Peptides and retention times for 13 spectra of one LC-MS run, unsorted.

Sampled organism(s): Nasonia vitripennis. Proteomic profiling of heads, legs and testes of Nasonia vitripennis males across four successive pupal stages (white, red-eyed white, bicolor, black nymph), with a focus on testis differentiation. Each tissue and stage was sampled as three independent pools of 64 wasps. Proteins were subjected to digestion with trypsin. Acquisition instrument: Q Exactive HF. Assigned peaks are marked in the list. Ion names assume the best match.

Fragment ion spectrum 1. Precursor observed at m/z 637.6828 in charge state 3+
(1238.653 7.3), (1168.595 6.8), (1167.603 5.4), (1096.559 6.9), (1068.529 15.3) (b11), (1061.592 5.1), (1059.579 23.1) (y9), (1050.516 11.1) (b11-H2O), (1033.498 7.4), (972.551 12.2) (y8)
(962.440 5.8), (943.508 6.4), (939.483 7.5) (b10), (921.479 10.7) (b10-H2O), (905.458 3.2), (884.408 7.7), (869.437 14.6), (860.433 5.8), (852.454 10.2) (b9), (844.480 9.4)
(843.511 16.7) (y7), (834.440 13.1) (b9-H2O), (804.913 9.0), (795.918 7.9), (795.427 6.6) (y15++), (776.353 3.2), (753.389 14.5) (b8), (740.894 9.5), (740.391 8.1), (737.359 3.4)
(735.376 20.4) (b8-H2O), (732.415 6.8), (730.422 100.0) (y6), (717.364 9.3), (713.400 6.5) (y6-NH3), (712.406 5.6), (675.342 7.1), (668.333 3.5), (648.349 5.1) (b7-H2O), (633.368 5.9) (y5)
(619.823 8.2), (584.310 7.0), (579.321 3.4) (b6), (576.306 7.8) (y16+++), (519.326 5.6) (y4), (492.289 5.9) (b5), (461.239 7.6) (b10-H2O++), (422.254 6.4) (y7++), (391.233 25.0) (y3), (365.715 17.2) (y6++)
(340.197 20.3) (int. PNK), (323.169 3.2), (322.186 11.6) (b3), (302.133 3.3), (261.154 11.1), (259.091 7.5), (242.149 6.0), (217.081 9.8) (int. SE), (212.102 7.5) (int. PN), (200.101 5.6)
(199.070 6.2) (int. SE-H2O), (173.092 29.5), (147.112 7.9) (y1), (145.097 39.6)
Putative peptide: IAHGLSSSVSELPNKPFK (confidence 0.99)
RT: 42.1 min

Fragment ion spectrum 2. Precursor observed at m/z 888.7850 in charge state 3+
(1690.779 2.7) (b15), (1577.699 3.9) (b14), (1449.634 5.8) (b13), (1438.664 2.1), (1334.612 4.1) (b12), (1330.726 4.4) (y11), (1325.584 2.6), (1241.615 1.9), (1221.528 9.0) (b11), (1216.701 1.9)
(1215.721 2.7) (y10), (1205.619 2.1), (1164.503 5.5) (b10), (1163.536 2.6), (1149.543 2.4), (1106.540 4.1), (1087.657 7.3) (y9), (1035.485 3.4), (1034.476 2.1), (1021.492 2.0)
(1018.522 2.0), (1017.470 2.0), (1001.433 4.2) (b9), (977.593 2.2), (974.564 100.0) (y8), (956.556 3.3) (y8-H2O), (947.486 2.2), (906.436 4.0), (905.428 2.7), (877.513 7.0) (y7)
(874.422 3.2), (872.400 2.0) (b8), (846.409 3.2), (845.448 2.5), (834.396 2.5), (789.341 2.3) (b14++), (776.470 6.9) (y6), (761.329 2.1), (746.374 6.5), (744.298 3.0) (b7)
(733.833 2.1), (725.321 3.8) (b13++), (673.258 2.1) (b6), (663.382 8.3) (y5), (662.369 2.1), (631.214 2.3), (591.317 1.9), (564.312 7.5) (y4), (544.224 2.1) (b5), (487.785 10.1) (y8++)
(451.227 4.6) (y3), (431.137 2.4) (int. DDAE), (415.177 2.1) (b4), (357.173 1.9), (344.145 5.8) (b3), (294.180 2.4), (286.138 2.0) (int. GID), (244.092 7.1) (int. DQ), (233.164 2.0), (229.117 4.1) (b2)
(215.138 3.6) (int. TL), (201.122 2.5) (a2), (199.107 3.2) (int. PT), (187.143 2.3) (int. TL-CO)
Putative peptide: IDDAEEAKEYGIDQLPTLVLFER (confidence 0.99)
RT: 84.9 min

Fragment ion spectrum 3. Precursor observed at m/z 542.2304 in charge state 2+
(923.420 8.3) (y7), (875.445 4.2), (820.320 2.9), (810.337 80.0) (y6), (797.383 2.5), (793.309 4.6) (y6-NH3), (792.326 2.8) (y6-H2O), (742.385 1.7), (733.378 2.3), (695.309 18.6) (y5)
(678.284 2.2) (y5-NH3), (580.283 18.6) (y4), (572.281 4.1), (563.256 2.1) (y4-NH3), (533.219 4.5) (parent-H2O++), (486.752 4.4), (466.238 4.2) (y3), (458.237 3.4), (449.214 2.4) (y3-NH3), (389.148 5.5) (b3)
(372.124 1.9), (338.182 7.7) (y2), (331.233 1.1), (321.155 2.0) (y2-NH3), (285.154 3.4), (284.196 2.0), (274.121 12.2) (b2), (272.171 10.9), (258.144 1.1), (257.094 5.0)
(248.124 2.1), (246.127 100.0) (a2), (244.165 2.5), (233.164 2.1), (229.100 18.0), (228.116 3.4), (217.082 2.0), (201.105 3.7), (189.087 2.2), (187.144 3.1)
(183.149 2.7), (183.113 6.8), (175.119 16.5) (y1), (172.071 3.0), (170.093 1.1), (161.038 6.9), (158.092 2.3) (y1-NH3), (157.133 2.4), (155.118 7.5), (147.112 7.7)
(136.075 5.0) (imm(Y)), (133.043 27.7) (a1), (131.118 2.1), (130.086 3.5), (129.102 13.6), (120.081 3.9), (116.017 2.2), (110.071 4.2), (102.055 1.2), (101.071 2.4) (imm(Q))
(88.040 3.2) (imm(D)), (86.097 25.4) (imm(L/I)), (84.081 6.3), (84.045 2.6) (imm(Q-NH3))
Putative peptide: C(cam)LDDNQYR (confidence 0.99)
RT: 22.3 min

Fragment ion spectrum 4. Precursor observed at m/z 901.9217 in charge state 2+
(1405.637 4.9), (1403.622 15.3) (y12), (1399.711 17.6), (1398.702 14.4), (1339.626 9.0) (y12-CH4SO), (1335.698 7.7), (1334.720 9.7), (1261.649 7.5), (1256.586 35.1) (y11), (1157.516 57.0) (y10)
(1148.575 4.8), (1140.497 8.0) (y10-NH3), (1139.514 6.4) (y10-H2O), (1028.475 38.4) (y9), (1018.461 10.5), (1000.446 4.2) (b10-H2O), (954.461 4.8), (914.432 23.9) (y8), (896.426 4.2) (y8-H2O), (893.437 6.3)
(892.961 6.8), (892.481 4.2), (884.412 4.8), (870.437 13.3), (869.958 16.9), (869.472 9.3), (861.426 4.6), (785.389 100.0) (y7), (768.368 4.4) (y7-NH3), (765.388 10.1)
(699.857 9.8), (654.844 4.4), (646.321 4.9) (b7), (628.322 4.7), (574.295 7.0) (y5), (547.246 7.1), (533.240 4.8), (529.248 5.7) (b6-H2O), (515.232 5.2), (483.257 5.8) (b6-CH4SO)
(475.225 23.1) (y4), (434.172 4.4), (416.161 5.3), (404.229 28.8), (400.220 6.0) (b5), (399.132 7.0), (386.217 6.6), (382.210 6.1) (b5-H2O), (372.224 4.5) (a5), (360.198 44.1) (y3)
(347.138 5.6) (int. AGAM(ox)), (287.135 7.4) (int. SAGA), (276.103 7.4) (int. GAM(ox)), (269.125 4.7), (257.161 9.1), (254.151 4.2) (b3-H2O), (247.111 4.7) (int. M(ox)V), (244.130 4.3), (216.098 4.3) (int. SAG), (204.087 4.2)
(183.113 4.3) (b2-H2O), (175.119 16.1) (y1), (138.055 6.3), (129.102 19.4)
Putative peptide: LSAGAM(ox)VENEPNVDGQR (confidence 0.99)
RT: 35.0 min

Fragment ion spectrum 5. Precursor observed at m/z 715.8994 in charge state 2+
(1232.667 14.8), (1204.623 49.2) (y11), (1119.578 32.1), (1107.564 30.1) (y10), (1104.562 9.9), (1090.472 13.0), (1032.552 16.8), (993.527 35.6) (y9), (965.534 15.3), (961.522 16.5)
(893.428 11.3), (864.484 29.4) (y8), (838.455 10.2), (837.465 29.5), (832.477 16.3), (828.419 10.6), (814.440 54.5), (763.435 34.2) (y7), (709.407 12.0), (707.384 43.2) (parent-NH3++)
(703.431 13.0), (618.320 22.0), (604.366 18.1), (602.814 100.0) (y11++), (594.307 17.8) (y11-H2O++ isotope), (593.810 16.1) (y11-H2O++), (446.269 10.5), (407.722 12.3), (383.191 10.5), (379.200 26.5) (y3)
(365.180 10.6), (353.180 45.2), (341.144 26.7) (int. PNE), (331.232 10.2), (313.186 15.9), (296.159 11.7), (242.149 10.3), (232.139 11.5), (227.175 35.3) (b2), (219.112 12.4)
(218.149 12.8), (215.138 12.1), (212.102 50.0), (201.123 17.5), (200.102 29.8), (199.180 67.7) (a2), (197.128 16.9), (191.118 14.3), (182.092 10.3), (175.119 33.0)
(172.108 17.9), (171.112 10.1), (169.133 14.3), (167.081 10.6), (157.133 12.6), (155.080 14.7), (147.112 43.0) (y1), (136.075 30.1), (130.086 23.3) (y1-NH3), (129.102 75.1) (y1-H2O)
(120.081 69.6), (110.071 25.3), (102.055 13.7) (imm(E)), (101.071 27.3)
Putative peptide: IIPNETGTLITMK (confidence 0.99)
RT: 62.2 min

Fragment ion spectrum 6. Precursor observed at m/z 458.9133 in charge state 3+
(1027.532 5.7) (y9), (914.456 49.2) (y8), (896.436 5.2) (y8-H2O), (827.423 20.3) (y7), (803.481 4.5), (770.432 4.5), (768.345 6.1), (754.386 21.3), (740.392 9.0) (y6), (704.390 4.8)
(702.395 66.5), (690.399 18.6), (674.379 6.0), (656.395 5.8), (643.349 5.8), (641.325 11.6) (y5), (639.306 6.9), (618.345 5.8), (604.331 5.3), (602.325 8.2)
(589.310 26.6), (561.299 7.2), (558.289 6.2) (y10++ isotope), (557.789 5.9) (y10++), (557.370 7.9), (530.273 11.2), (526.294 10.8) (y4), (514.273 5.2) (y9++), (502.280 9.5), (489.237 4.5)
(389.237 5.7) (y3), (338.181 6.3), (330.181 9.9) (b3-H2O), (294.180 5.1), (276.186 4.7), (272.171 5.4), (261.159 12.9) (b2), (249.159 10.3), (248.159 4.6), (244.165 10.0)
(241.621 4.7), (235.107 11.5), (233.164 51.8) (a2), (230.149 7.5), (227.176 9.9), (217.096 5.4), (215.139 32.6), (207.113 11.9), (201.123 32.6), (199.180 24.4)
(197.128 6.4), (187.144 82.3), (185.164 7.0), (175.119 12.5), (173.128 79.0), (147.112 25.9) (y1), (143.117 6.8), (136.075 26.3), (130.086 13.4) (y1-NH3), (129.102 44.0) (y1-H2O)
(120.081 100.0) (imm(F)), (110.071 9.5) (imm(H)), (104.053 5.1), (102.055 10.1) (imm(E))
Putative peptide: IFSLSSVDHLEK (confidence 0.99)
RT: 58.0 min

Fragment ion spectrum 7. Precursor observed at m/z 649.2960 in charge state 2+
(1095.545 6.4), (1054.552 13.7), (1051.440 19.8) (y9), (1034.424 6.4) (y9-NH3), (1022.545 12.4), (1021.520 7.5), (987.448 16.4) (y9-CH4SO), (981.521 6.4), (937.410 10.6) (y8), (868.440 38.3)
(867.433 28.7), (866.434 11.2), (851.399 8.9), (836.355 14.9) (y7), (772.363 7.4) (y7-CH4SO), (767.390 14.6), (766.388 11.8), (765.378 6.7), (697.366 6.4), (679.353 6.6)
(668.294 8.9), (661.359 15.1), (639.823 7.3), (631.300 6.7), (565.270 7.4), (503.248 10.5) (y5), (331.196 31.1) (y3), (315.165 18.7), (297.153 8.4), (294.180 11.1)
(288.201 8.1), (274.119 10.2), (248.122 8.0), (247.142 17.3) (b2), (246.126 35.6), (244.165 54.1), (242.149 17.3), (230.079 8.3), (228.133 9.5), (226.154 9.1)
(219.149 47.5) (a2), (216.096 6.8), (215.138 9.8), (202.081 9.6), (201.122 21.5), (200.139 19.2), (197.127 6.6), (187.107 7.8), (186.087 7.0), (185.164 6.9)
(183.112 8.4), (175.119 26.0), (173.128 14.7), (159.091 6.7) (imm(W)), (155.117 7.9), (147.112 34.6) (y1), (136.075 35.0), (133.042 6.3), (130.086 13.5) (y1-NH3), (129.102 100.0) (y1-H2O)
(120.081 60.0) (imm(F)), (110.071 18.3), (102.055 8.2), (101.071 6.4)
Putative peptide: VFNTWM(ox)GDPSK (confidence 0.90); else VFNTWM(ox)GDSPK (confidence 0.05)
RT: 44.7 min

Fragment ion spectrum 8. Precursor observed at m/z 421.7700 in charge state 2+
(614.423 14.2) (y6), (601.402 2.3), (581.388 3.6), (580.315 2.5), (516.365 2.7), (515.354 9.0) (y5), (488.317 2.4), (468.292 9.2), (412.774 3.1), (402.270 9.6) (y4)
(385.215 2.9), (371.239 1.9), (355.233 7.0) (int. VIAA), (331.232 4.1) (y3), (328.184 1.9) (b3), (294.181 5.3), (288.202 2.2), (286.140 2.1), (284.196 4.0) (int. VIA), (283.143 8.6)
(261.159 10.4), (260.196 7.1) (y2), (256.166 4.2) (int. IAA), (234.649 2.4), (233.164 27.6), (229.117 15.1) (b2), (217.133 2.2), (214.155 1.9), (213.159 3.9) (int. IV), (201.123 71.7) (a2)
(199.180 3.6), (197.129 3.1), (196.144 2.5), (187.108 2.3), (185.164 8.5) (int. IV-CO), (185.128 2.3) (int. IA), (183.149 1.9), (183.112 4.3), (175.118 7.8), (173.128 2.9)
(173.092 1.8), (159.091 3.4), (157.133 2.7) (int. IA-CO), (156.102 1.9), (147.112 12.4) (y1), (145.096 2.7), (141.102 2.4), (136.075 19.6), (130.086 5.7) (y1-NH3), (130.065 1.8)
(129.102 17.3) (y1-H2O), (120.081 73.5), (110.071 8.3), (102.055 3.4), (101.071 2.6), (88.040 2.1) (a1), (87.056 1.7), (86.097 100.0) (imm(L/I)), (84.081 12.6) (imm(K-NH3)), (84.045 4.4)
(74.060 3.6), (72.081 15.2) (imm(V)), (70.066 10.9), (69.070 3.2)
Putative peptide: DIVIAALK (confidence 0.99)
RT: 62.5 min

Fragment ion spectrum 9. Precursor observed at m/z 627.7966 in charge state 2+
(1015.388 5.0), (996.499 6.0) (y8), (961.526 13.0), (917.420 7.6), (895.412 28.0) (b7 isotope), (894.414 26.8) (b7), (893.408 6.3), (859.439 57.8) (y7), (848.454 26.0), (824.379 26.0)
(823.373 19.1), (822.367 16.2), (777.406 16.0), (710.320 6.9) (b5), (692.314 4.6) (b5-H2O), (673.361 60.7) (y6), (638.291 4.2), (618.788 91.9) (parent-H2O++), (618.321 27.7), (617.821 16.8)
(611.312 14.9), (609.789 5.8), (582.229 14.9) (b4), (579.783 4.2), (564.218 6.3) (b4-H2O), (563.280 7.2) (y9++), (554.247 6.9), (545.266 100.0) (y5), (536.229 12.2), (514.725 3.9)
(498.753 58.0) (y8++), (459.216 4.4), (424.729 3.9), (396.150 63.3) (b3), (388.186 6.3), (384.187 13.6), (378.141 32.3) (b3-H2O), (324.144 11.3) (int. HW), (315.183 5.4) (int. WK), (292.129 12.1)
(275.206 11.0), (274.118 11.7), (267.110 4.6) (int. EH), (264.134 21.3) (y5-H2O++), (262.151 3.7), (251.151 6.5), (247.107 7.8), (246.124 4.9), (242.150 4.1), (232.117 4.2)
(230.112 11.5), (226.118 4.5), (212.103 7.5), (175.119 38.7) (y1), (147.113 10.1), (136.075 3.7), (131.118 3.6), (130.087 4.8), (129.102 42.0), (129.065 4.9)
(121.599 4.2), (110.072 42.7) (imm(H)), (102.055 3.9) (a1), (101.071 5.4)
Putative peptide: EEHWKPSGER (confidence 0.99)
RT: 13.1 min

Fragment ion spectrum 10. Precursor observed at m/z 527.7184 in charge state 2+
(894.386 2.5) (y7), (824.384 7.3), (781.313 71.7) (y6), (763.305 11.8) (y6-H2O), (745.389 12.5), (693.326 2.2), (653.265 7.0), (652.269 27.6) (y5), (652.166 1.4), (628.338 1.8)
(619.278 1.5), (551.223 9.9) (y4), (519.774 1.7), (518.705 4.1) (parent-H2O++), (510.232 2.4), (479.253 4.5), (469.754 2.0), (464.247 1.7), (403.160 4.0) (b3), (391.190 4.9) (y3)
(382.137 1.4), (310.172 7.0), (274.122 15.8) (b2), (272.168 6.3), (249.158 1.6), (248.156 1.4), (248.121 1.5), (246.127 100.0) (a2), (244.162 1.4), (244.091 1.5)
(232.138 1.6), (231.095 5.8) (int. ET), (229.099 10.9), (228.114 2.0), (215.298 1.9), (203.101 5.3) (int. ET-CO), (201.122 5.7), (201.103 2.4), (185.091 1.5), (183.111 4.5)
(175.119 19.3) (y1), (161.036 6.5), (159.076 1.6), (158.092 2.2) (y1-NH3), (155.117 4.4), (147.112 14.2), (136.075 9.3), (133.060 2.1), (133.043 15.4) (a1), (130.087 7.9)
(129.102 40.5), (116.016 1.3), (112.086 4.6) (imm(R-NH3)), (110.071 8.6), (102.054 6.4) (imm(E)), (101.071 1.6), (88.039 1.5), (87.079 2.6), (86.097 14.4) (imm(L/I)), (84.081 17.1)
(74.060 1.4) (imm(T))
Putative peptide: C(cam)IETC(cam)SER (confidence 0.99)
RT: 13.7 min

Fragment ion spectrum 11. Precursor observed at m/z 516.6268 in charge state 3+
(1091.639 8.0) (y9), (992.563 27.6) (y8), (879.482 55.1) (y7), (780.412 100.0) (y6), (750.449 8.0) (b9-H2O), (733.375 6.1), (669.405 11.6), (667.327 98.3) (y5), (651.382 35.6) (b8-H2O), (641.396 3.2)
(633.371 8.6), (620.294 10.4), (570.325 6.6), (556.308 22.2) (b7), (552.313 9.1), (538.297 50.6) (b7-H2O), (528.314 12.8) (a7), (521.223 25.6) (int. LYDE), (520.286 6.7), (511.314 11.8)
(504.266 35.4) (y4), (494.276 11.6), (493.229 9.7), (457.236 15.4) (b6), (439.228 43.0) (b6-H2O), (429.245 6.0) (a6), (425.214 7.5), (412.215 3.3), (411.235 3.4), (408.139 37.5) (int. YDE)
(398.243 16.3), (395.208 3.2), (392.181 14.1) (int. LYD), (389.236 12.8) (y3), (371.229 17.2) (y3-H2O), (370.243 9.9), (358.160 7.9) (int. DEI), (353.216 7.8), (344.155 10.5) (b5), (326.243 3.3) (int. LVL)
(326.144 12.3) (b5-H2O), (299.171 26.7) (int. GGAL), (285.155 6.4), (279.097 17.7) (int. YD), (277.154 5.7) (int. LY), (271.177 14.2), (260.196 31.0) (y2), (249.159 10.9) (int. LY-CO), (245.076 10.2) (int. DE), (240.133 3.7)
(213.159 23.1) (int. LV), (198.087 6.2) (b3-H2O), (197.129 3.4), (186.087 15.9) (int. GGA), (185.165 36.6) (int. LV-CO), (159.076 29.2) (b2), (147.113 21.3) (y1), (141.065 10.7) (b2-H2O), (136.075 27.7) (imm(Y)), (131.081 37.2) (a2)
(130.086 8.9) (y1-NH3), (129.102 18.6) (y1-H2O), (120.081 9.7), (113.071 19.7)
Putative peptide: GTGGALVLVLYDEIK (confidence 0.99)
RT: 85.3 min

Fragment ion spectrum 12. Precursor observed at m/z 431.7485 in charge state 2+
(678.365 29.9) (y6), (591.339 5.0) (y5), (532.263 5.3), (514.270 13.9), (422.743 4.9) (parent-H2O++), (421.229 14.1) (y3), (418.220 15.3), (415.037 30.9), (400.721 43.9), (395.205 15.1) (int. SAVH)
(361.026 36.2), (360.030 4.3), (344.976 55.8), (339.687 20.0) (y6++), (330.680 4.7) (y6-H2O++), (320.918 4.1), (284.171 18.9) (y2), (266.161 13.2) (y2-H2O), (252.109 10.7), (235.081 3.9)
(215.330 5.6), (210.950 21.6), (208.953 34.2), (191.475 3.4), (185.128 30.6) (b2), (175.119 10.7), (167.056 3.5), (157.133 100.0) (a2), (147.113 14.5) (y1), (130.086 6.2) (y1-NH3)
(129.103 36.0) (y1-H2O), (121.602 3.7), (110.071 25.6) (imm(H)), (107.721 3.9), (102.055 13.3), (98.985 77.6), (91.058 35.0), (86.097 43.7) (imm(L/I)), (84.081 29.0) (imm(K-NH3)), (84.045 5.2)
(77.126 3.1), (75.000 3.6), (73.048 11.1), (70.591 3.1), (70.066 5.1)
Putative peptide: ALSAVHHK (confidence 0.99)
RT: 6.2 min

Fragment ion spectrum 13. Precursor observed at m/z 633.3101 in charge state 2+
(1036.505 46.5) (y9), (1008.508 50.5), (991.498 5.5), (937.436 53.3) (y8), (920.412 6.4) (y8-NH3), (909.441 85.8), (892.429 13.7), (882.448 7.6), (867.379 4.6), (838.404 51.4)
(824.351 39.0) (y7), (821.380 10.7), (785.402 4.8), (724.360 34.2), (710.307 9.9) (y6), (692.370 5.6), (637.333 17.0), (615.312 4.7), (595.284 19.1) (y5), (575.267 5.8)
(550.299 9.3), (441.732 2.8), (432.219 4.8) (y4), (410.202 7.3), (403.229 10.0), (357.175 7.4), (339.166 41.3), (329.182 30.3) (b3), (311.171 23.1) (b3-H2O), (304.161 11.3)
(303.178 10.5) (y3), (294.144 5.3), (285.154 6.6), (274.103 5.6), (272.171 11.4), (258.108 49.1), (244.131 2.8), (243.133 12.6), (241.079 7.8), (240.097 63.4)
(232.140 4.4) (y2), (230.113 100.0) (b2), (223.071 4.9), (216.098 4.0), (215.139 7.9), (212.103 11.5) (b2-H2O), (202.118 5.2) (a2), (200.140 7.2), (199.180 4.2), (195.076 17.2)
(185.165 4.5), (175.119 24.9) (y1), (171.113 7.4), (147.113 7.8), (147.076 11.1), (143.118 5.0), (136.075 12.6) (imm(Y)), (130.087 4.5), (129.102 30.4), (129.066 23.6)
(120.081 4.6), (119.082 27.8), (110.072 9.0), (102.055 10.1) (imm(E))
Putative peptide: TQVINDYEAGR (confidence 0.99)
Likely co-fragmented peptide: EQVANSSFVER, charge 2, m/z 633.31; its peaks: b2 258.11 | y2 304.16 | b3 357.18 | y3 403.23 | y4 550.30 | y5 637.33 | y6 724.36 | y7 838.40 | y8 909.44 | y9 1008.51
RT: 32.4 min